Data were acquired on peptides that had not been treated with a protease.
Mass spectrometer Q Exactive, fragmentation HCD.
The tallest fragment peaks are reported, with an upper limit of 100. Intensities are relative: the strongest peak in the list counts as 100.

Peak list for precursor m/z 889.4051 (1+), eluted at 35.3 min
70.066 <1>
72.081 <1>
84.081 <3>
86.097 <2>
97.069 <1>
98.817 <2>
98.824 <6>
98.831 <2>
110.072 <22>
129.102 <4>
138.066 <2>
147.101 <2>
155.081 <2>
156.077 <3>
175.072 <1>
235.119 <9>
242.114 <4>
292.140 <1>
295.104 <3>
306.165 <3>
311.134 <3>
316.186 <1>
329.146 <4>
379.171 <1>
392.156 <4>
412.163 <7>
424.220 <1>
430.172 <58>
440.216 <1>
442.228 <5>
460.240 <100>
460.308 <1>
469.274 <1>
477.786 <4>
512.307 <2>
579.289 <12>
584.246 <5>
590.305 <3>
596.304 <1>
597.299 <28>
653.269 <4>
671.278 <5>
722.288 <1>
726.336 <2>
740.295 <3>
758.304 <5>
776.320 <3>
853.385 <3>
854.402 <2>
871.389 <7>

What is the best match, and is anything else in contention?
YEHPGSSL, probability 99%

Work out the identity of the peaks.
y3 306.165 | y5 460.240 | y6 597.299 | y7 726.336 | b3 430.172 | b5 584.246 | b6 671.278 | b7 758.304 | y5-H2O 442.228 | y6-H2O 579.289 | b6-H2O 653.269 | b7-H2O 740.295 | parent-H2O 871.389 | int PG 155.081 | int SS 175.072 | int HP 235.119 | int PGS 242.114 | int HPG 292.140 | int PGSS 329.146 | int HPGS 379.171 | immonium P 70.066 | immonium L/I 86.097 | immonium H 110.072

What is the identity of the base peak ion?
m/z: 460.240 | Ion: y5 | Description: the last 5 residues (PGSSL), charge 1+

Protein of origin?
Transcription factor HIVEP2 (HIVEP2, P31629), residues 2194 to 2201.

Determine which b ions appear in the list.
b3, b5, b6 and b7.

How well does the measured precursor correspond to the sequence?
The m/z should be 889.4050 in theory, so the error is +0.1 ppm.